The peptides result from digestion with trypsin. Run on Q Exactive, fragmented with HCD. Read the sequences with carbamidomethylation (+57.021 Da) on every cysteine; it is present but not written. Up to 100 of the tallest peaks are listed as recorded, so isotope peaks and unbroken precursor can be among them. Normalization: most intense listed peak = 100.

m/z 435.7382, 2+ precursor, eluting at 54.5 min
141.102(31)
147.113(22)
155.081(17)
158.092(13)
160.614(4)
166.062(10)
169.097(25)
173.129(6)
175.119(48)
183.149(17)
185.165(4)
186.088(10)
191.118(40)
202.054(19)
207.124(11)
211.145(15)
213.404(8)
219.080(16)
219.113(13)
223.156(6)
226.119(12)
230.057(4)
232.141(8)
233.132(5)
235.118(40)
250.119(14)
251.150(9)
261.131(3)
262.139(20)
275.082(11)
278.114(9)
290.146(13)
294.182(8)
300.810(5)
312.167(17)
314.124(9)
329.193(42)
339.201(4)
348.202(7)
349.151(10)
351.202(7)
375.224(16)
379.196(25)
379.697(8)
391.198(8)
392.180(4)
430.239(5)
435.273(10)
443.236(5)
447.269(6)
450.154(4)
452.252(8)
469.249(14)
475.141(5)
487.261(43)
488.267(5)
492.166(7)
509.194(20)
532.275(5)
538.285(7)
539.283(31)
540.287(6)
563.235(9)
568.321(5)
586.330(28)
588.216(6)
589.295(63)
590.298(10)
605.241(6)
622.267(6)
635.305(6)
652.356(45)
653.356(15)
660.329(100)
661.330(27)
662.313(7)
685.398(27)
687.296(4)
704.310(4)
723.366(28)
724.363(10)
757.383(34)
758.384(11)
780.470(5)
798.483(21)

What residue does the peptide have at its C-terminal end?
Arginine (R).

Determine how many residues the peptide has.
8 residues in total.

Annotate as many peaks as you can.
175.119 = y1 +R; 290.146 = y2 +N(deam); 532.275 = y4 +LE; 589.295 = y5 +G; 660.329 = y6 +A; 757.383 = y7 +P; 379.196 = y7++; 211.145 = b2 +IP; 339.201 = b4 +AG; 158.092 = y1-NH3; 183.149 = a2; 226.119 = internal PAG; 379.697 = y7++ M+1; 590.298 = y5 M+1; 661.330 = y6 M+1; 758.384 = y7 M+1

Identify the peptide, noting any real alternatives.
1) IPAGLEN(deam)R, 0.99

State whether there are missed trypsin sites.
No site was missed.

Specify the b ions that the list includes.
b2 and b4.

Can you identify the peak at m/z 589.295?
The signal at m/z 589.295 corresponds to y5, namely the last 5 residues (GLENR), charge 1+.